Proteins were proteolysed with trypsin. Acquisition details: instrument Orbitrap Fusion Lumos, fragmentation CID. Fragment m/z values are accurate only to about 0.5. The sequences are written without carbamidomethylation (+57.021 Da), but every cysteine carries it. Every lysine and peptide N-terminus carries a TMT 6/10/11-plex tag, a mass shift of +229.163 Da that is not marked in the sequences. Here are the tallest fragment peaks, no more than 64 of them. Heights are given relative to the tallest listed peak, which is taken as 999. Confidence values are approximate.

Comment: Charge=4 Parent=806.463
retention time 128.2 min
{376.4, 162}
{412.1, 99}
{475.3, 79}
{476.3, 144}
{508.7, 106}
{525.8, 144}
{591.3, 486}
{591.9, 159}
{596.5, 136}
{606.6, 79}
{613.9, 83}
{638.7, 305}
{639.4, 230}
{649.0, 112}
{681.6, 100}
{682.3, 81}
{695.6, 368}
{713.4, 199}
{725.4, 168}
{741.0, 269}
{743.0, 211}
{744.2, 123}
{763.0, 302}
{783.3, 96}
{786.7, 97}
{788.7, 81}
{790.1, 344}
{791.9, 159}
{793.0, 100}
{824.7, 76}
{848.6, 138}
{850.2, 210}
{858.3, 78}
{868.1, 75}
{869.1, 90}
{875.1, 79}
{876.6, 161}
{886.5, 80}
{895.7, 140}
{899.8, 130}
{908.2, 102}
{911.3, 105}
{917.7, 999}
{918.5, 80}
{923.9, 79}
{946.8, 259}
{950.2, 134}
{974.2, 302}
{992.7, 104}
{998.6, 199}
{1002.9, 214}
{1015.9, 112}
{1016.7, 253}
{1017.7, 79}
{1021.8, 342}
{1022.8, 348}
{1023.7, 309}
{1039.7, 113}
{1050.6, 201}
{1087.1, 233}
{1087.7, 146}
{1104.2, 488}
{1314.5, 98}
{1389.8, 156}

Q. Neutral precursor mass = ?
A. The neutral mass is 3221.823 Da, from (m/z − 1.00728) × 4.

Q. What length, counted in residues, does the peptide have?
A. Number of residues: 22.

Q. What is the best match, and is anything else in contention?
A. GHRIEEVPELPLVVEDKVEGYK (0.99)

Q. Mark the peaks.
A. y1 (376.4); b5²⁺ (412.1); b6²⁺ (476.3); b7²⁺ (525.8); y6²⁺ (591.3); y3 (596.5); b9²⁺ (638.7); y7²⁺ (649.0); b16³⁺ (681.6); b10²⁺ (695.6); y8²⁺ (713.4); y4 (725.4); y9²⁺ (763.0); y5 (824.7); b13²⁺ (850.2); y11²⁺ (869.1); b20³⁺ (895.7); b14²⁺ (899.8); y12²⁺ (917.7); b21³⁺ (950.2); y13²⁺ (974.2); b16²⁺ (1021.8); b7 (1050.6); y15²⁺ (1087.1); b19²⁺ (1314.5); b10 (1389.8)

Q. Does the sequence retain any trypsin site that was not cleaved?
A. 2 in total, after R3 and K17.

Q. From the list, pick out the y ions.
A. y1, y3, y4, y5, y6, y7, y8, y9, y11, y12, y13 and y15.

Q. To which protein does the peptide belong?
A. Large ribosomal subunit protein uL4 (RPL4, P36578), residues 141 to 162.